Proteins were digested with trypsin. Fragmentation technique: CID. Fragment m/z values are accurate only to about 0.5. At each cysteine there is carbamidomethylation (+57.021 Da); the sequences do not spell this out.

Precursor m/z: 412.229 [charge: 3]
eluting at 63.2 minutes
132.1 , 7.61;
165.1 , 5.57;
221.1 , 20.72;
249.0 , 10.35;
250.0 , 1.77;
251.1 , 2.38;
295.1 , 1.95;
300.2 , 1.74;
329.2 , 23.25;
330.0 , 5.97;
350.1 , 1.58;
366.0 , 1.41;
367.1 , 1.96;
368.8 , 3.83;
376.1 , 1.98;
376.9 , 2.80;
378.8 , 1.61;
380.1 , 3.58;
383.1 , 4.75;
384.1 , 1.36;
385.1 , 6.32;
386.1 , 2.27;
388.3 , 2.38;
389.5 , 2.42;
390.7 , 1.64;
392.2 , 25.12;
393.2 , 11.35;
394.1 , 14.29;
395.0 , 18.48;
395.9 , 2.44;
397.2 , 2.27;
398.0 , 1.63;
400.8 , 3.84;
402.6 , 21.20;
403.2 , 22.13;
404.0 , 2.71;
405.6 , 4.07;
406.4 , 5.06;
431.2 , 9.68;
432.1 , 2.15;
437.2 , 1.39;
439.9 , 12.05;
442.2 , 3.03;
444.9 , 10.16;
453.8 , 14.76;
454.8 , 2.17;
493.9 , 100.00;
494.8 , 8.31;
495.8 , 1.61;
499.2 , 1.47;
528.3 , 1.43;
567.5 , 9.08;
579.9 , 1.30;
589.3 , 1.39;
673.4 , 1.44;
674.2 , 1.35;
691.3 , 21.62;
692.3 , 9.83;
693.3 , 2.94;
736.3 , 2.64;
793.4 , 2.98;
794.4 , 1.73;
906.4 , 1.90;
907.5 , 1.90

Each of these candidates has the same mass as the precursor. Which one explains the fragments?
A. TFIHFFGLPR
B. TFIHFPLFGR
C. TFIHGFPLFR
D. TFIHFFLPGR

The answer is D. Matches (b and y ions) = 14 for A, 11 for B, 9 for C and 16 for D.

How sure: 0.99
Peaks accounted for:
  493.9 y8^2
  329.2 y3
  221.1 a2
  453.8 b7^2
  249.0 b2
  444.9 b7-H2O^2
  567.5 y9^2
  165.1 y3^2
  406.4 parent-H2O^3
  368.8 y6^2
  442.2 y4
  793.4 b6
  736.3 y6
  388.3 b6-H2O^2
  397.2 b6^2
  794.4 b6 iso1